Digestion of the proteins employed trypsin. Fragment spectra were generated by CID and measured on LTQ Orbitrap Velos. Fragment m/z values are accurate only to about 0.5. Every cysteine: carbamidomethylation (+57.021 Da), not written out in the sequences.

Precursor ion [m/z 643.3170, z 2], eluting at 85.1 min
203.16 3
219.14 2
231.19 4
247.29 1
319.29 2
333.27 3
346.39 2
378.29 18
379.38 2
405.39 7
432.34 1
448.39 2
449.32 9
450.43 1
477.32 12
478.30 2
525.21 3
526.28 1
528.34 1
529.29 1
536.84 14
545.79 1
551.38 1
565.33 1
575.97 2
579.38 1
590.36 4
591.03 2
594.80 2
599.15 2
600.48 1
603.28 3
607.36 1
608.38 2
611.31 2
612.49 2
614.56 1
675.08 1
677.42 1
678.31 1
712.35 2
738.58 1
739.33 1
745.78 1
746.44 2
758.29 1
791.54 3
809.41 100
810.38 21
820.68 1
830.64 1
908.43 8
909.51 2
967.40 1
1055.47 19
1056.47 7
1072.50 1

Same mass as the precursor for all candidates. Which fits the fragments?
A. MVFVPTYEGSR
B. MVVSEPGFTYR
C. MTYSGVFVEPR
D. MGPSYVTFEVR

Select A (MVFVPTYEGSR).

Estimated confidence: confident
Fragment assignments: 203.16 (a2), 231.19 (b2), 319.29 (y3), 378.29 (b3), 379.38 (b3 iso1), 405.39 (y7++), 449.32 (a4), 477.32 (b4), 478.30 (b4 iso1), 611.31 (y5), 791.54 (y7-H2O), 809.41 (y7), 810.38 (y7 iso1), 908.43 (y8), 909.51 (y8 iso1), 1055.47 (y9), 1056.47 (y9 iso1)